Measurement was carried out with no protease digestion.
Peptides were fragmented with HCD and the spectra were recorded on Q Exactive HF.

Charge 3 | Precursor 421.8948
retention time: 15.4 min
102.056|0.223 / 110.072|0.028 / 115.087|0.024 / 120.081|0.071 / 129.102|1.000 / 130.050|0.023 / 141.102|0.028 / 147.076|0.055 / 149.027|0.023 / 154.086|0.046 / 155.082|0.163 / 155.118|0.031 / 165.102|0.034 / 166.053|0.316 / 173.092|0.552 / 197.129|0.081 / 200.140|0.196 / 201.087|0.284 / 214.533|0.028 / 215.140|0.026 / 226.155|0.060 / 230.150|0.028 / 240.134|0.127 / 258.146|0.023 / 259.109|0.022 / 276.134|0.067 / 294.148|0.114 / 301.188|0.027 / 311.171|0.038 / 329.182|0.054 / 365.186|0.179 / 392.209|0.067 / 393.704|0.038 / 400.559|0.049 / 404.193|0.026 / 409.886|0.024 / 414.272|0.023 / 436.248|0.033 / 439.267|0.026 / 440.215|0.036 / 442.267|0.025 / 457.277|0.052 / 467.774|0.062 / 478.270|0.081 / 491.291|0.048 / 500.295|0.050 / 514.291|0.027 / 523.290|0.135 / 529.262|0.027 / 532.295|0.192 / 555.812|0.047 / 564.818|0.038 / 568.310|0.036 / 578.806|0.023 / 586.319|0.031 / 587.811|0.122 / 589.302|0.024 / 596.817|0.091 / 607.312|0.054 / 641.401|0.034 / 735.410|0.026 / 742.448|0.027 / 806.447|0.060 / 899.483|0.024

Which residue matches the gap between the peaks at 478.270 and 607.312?
A difference of 129.042 is observed; it matches glutamate (E), residue mass 129.043.

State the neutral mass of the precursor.
1262.663 Da; that is (m/z − 1.00728) times 3.

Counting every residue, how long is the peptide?
Peptide length = 11 residues.

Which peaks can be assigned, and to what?
| m/z | ion |
|---|---|
| 166.05 | y1 +M[+15.9949] |
| 294.15 | y2 +K |
| 365.19 | y3 +A |
| 478.27 | y4 +I |
| 607.31 | y5 +E |
| 735.41 | y6 +K |
| 806.45 | y7 +A |
| 467.77 | y8++ +K |
| 532.30 | y9++ +E |
| 596.82 | y10++ +E |
| 201.09 | b2 +AE |
| 529.26 | b5 +EKA |
| 329.18 | b6++ +K |
| 393.70 | b7++ +E |
| 899.48 | b8 +I |
| 230.15 | y2-CH4SO |
| 301.19 | y3-CH4SO |
| 414.27 | y4-CH4SO |
| 589.30 | y5-H2O |
| 742.45 | y7-CH4SO |
| 500.30 | y9-CH4SO++ |
| 523.29 | y9-H2O++ |
| 564.82 | y10-CH4SO++ |
| 587.81 | y10-H2O++ |
| 440.22 | b4-H2O |
| 173.09 | a2 |
| 400.56 | precursor-CH4SO+++ |
| 200.14 | int KA |
| 240.13 | int EK-H2O |
| 258.15 | int EK |
| 442.27 | int AKEI |
| 457.28 | int EKAK |
| 102.06 | E immonium |

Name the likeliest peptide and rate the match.
AEEKAKEIAKM[+15.9949], probability 99%

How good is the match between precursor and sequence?
Calculation gives m/z 421.8920, hence an error of +6.7 ppm.